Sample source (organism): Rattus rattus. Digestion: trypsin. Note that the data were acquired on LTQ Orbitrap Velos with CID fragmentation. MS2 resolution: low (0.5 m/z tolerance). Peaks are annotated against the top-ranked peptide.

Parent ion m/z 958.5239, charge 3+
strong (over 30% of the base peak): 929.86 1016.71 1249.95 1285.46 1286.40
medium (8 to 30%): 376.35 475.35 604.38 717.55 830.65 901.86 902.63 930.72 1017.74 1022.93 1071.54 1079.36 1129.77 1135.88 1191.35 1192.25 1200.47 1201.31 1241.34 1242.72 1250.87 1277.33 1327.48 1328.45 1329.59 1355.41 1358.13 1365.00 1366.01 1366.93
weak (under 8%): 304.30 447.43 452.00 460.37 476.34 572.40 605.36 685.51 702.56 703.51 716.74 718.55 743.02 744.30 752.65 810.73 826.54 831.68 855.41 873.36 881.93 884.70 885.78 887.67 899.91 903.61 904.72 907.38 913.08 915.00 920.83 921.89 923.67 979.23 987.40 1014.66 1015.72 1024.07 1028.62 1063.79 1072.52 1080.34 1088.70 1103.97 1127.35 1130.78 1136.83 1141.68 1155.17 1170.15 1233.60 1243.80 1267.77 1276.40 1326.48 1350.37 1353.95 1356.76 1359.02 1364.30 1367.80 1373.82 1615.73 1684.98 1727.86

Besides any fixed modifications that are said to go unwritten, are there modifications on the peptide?
Yes: an iTRAQ 8-plex tag on the N-terminus.

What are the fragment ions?
304.30 [y2] | 460.37 [y3] | 702.56 [y5] | 902.63 [y7] | 1088.70 [y9] | 752.65 [y13^2] | 929.86 [y16^2] | 1022.93 [y18^2] | 1079.36 [y19^2] | 1135.88 [y20^2] | 1200.47 [y21^2] | 1249.95 [y22^2] | 376.35 [b1] | 475.35 [b2] | 604.38 [b3] | 717.55 [b4] | 830.65 [b5] | 1016.71 [b7] | 1129.77 [b8] | 1242.72 [b9] | 743.02 [b11^2] | 1285.46 [b21^2] | 1350.37 [b22^2] | 572.40 [y4-17] | 1071.54 [y9-17] | 1191.35 [y21-18^2] | 1353.95 [b10-17] | 913.08 [b15-18^2] | 447.43 [a2] | 476.34 [b2 M+1] | 605.36 [b3 M+1] | 703.51 [y5 M+1] | 718.55 [b4 M+1] | 831.68 [b5 M+1] | 903.61 [y7 M+1] | 1017.74 [b7 M+1] | 1072.52 [y9-17 M+1] | 1130.78 [b8 M+1] | 1243.80 [b9 M+1]

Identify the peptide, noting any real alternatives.
* [iTRAQ8plex]-AVEILADIIQNSTLGEAEIERER (99%)